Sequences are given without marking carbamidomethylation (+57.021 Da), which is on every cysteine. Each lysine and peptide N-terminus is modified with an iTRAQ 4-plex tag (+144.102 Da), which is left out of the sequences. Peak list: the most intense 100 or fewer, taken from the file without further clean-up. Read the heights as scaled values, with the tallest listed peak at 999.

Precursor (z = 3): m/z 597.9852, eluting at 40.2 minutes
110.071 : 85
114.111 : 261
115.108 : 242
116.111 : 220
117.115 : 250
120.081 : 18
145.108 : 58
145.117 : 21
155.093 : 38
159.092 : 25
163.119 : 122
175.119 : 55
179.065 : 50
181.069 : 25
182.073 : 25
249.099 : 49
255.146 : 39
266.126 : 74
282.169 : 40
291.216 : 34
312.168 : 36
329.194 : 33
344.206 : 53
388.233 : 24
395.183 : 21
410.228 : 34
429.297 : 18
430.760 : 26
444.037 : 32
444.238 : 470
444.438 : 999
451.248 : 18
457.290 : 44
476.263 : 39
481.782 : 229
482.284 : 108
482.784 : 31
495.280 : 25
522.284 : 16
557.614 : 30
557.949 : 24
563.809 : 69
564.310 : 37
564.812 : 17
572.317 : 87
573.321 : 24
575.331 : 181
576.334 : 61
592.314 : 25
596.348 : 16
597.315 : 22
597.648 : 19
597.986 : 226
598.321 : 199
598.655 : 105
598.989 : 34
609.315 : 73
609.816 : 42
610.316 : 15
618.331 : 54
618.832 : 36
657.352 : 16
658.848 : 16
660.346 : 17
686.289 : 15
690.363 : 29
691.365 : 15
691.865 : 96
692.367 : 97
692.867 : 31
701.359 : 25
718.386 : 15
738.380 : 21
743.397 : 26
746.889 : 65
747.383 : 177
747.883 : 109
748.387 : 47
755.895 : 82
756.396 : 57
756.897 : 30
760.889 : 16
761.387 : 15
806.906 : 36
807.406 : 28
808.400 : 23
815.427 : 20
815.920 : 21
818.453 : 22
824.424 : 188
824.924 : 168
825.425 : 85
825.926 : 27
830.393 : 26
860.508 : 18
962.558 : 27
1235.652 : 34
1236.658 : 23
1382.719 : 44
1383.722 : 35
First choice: HQFGTDKDVFGPR
How sure: 0.99
Chemical formula: C75[13C]6H122N22[15N]2O22; Calculated monoisotopic mass: 1790.9308 Da; Precursor error: +1.7 ppm; Bond coverage: 10 of 12; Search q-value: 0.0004; From protein: SR-related and CTD-associated factor 4 (SCAF4, O95104); Residues: 75-87; Residues the ladder does not order: G4-D6
Ions assigned:
y1 175.119
y3 329.194
y4 476.263
y5 575.331
y6 690.363
y7 962.558
y7^2 481.782
y10 1235.652
y10^2 618.331
y11 1382.719
y11^2 691.865
y12^2 755.895
b1 282.169
b2 410.228
b6 830.393
b8^2 609.315
b9^2 658.848
b11^2 760.889
y2-NH3 255.146
y3-NH3 312.168
y12-H2O^2 746.889
y12-NH3^2 747.383
precursor-NH3^3 592.314
precursor^3 597.986
imm. H 110.071
imm. F 120.081
tag ion 145.108
reporter 114.111
reporter 115.108
reporter 116.111
reporter 117.115
y7^2+i 482.284
y7^2+2i 482.784
y5+i 576.334
precursor^3+i 598.321
precursor^3+2i 598.655
precursor^3+3i 598.989
b8^2+i 609.816
b8^2+2i 610.316
y10^2+i 618.832
y6+i 691.365
y11^2+i 692.367
y11^2+2i 692.867
y12-NH3^2+i 747.883
y12-NH3^2+2i 748.387
y12^2+i 756.396
y12^2+2i 756.897
b11^2+i 761.387
y10+i 1236.658
y11+i 1383.722

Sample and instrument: The origin of the sample is Homo sapiens. Recorded for this sample: strain: HCT116; material: cells; health: colorectal cancer; itraq mix: metastatic clone (116, 117) vs non-metastatic parent clone (114, 115). Proteolytic enzyme: trypsin. The spectra were recorded on LTQ Orbitrap Velos.